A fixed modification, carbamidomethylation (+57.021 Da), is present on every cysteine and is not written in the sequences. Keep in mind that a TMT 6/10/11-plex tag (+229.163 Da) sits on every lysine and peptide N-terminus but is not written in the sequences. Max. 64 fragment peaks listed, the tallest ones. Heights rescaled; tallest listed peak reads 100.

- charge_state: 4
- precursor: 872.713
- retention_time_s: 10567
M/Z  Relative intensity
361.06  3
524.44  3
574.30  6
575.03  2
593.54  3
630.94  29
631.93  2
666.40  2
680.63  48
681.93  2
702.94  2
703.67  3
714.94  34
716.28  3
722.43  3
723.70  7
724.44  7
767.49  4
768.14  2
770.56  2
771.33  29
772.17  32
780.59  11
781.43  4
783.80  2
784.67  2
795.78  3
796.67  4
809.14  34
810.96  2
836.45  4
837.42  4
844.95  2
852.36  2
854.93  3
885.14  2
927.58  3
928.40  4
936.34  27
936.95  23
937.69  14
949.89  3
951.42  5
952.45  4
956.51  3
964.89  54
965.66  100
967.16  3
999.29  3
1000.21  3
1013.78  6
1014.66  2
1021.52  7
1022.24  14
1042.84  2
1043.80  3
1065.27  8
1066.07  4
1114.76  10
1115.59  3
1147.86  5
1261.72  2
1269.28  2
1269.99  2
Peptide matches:
* FVCTVDPVLVSLGPALGAGPQNETNTFIWR, 99%
Theoretical neutral mass: 3486.8173 Da | Source protein: Hect e3 ubiquitin (PAPYR_5611, A0ABQ8UHC6) | Location: 1623-1652 | Organism: Paratrimastix pyriformis | Observed mass: 3486.823 Da | Residues whose order the peaks leave open: F1-D6, P7-L9, P14-E23, T24-N25, T26-R30
Peak labels: 630.94: b9(2+); 680.63: b10(2+); 722.43: y5; 780.59: b12(2+); 809.14: b13(2+); 936.34: y17(2+); 937.69: y7; 951.42: b6; 952.45: b6 13C; 964.89: y18(2+); 1021.52: y19(2+); 1065.27: y20(2+); 1114.76: y21(2+); 1269.28: y24(2+)

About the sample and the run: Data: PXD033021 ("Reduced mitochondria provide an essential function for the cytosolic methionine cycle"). organism=Paratrimastix pyriformis. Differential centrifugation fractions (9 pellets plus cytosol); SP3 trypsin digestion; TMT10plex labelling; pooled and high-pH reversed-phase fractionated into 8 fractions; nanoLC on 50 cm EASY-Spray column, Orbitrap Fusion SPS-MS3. Conditions of this sample: material: cells; tmt channels: differential centrifugation subcellular fractions (LOPIT). Digestion protease: trypsin. Spectra from Orbitrap Fusion, fragmentation method CID. Fragment tolerance: 0.5 m/z.